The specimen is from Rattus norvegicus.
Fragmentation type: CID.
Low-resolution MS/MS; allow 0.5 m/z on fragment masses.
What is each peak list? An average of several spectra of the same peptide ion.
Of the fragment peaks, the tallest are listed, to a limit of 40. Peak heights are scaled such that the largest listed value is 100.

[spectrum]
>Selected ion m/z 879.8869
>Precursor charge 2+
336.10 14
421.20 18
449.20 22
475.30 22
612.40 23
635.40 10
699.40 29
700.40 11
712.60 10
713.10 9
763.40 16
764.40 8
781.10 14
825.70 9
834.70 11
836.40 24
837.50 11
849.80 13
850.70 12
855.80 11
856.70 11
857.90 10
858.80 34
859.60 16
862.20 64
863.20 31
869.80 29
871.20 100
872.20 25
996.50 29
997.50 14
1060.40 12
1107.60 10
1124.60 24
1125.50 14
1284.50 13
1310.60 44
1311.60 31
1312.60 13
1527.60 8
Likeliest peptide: E[-18.0106]SHIWQC[+57.0215]HSHGWGR
Confidence: 0.99
Competing matches: none
Mods: cyclisation to pyroglutamate on E1 and carbamidomethylation on C7 | Formula: C77H103N27O20S | Bond coverage: 10 of 13
Identified fragments: 475.30 y_4 | 612.40 y_5 | 699.40 y_6 | 836.40 y_7 | 996.50 y_8 | 1124.60 y_9 | 1310.60 y_10 | 712.60 y_11++ | 781.10 y_12++ | 336.10 b_3 | 449.20 b_4 | 635.40 b_5 | 763.40 b_6 | 1060.40 b_8 | 1284.50 b_10 | 1527.60 b_12 | 421.20 a_4 | 871.20 precursor-H2O++ | 700.40 y_6 13C | 764.40 b_6 13C | 837.50 y_7 13C | 997.50 y_8 13C | 1125.50 y_9 13C | 1311.60 y_10 13C